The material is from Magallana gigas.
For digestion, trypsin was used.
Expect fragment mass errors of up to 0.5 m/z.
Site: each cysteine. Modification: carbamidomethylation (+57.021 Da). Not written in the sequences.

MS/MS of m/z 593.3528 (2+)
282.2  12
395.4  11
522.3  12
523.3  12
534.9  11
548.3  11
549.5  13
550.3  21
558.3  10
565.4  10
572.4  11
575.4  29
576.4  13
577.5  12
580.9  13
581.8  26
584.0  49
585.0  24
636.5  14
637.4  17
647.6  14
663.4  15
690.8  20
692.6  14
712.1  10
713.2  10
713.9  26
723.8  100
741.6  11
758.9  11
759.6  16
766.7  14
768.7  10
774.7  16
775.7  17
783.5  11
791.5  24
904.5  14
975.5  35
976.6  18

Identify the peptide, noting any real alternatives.
1. PIAIQLFQQK	99%

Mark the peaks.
{"y4": 550.3, "y5": 663.4, "y6": 791.5, "y7": 904.5, "y8": 975.5, "b3": 282.2, "b4": 395.4, "b6": 636.5, "b7": 783.5, "precursor-H2O++": 584.0, "y8 isotope": 976.6}

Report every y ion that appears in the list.
y4, y5, y6, y7 and y8.

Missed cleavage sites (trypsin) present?
It has none.